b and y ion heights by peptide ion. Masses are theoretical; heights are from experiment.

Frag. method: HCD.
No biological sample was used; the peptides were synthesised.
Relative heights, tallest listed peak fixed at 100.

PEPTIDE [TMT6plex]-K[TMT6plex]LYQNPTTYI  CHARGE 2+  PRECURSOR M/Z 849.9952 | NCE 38
    295.165;8 (y(2))
    553.342;100 (b(5)^2)
    587.428;16 (b(1))
    594.313;5 (y(5))
    601.869;14 (b(6)^2)
    652.392;33 (b(7)^2)
    700.512;9 (b(2))
    702.916;10 (b(8)^2)
    863.576;11 (b(3))
    991.634;13 (b(4))
    1105.677;29 (b(5))
    1303.777;2 (b(7))

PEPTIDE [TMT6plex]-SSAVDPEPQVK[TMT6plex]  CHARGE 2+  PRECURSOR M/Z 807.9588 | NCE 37
    317.202;14 (b(1))
    376.276;35 (y(1))
    404.234;16 (b(2))
    475.271;33 (b(3))
    475.344;18 (y(2))
    574.340;21 (b(4))
    603.403;4 (y(3))
    689.367;100 (b(5))
    700.456;65 (y(4))
    786.419;2 (b(6))
    829.498;3 (y(5))
    915.462;14 (b(7))
    926.551;44 (y(6))
    1041.578;5 (y(7))
    1140.573;3 (b(9))
    1211.683;1 (y(9))
    1239.642;2 (b(10))
    1298.715;1 (y(10))

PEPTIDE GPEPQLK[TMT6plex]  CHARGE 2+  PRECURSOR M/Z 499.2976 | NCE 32
    155.081;24 (b(2))
    284.124;16 (b(3))
    357.739;100 (y(4)^2)
    376.276;41 (y(1))
    489.360;35 (y(2))
    617.418;13 (y(3))
    714.471;49 (y(4))
    843.514;5 (y(5))

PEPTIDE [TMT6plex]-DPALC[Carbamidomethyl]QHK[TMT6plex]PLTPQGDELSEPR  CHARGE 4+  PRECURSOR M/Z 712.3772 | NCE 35
    175.119;16 (y(1))
    272.172;100 (y(2))
    345.197;54 (b(1))
    401.214;4 (y(3))
    442.250;8 (b(2))
    470.264;62 (b(8)^3)
    488.246;22 (y(4))
    502.615;9 (b(9)^3)
    513.287;53 (b(3))
    526.263;21 (b(7)^2)
    540.310;19 (b(10)^3)
    564.270;16 (y(10)^2)
    573.992;10 (b(11)^3)
    601.330;25 (y(5))
    614.794;1 (y(11)^2)
    626.371;61 (b(4))
    649.029;4 (b(13)^3)
    704.892;70 (b(8)^2)
    706.379;8 (b(15)^3)
    730.373;39 (y(6))
    749.393;4 (b(16)^3)
    753.419;5 (b(9)^2)
    786.402;29 (b(5))
    809.961;13 (b(10)^2)
    845.400;11 (y(7))
    860.484;9 (b(11)^2)
    898.491;15 (y(14)^2)
    902.421;60 (y(8))
    914.460;44 (b(6))
    967.021;4 (y(15)^2)
    973.040;2 (b(13)^2)
    1030.480;18 (y(9))
    1051.519;11 (b(7))
    1059.064;1 (b(15)^2)
    1127.533;69 (y(10))
    1228.580;9 (y(11))
    1251.652;3 (y(20)^2)
    1341.664;3 (y(12))
    1408.777;1 (b(8))
    1438.717;28 (y(13))

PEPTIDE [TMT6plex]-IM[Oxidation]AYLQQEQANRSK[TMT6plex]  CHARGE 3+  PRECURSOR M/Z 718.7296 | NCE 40
    310.208;7 (y(3)^2)
    343.254;100 (b(1))
    367.230;8 (y(4)^2)
    376.276;72 (y(1))
    402.748;14 (y(5)^2)
    463.308;82 (y(2))
    466.777;54 (y(6)^2)
    490.290;18 (b(2))
    531.299;10 (y(7)^2)
    561.327;30 (b(3))
    595.328;16 (y(8)^2)
    619.409;8 (y(3))
    659.357;20 (y(9)^2)
    715.899;19 (y(10)^2)
    724.390;37 (b(4))
    733.452;11 (y(4))
    797.431;30 (y(11)^2)
    804.489;17 (y(5))
    832.950;39 (y(12)^2)
    837.474;22 (b(5))
    846.440;18 (b(12)^2)
    906.467;8 (y(13)^2)
    932.547;36 (y(6))
    965.533;12 (b(6))
    1061.590;29 (y(7))
    1189.649;39 (y(8))
    1317.707;36 (y(9))
    1430.791;23 (y(10))
    1778.906;16 (b(13))

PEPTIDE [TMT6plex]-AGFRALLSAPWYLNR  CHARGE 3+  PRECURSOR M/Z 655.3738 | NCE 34
    120.081;9 (F immonium)
    175.119;95 (y(1))
    289.162;10 (y(2))
    301.207;10 (b(1))
    331.203;49 (b(4)^2)
    366.721;17 (b(5)^2)
    402.246;17 (y(3))
    423.263;14 (b(6)^2)
    424.724;63 (y(6)^2)
    460.243;7 (y(7)^2)
    479.805;27 (b(7)^2)
    505.297;8 (b(3))
    523.321;47 (b(8)^2)
    558.840;94 (b(9)^2)
    565.309;31 (y(4))
    607.366;33 (b(10)^2)
    700.406;100 (b(11)^2)
    751.389;21 (y(5))
    781.938;96 (b(12)^2)
    832.457;15 (y(14)^2)
    838.480;42 (b(13)^2)
    848.441;84 (y(6))
    895.501;32 (b(14)^2)
    919.478;22 (y(7))
    1006.510;35 (y(8))
    1116.673;12 (b(9))
    1119.595;14 (y(9))
    1303.716;12 (y(11))

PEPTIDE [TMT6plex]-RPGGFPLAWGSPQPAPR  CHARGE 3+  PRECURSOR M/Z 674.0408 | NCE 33
    175.119;11 (y(1))
    272.172;13 (y(2))
    333.190;15 (y(6)^2)
    372.721;18 (b(5)^2)
    421.248;38 (b(6)^2)
    440.262;50 (y(4))
    477.790;81 (b(7)^2)
    513.308;100 (b(8)^2)
    606.348;48 (b(9)^2)
    634.859;39 (b(10)^2)
    665.373;89 (y(6))
    678.375;59 (b(11)^2)
    744.435;13 (b(5))
    752.405;23 (y(7))
    790.930;37 (b(13)^2)
    809.426;97 (y(8))
    874.975;13 (b(15)^2)
    954.572;12 (b(7))
    995.506;37 (y(9))
    1025.609;34 (b(8))
    1066.543;27 (y(10))

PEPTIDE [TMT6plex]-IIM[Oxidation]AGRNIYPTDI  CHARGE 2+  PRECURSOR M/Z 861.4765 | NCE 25
    343.254;12 (b(1))
    445.229;40 (y(4))
    456.338;6 (b(2))
    501.292;2 (b(7)^2)
    557.834;5 (b(8)^2)
    603.374;2 (b(3))
    608.293;8 (y(5))
    639.366;28 (b(9)^2)
    674.411;1 (b(4))
    687.892;3 (b(10)^2)
    738.416;8 (b(11)^2)
    795.929;100 (b(12)^2)
    1048.542;1 (y(9))
    1114.660;3 (b(8))
    1119.579;2 (y(10))
    1266.615;2 (y(11))
    1277.724;12 (b(9))
    1379.699;2 (y(12))

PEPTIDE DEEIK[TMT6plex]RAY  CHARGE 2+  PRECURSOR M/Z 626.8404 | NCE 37
    182.081;13 (y(1))
    245.077;29 (b(2))
    374.119;23 (b(3))
    409.219;6 (y(3))
    440.284;22 (y(5)^2)
    500.785;23 (b(6)^2)
    504.806;29 (y(6)^2)
    536.303;5 (b(7)^2)
    569.327;100 (y(7)^2)
    766.477;5 (y(4))
    844.461;11 (b(5))

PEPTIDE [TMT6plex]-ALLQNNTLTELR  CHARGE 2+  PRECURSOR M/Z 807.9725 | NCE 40
    175.119;60 (y(1))
    288.203;65 (y(2))
    301.207;100 (b(1))
    414.291;82 (b(2))
    417.246;6 (y(3))
    518.293;10 (y(4))
    527.375;52 (b(3))
    631.377;8 (y(5))
    655.434;33 (b(4))
    732.425;7 (y(6))
    769.477;18 (b(5))
    846.468;7 (y(7))
    883.520;14 (b(6))
    960.511;10 (y(8))
    984.568;10 (b(7))
    1088.569;13 (y(9))
    1097.652;3 (b(8))
    1198.699;1 (b(9))
    1201.654;11 (y(10))
    1314.738;9 (y(11))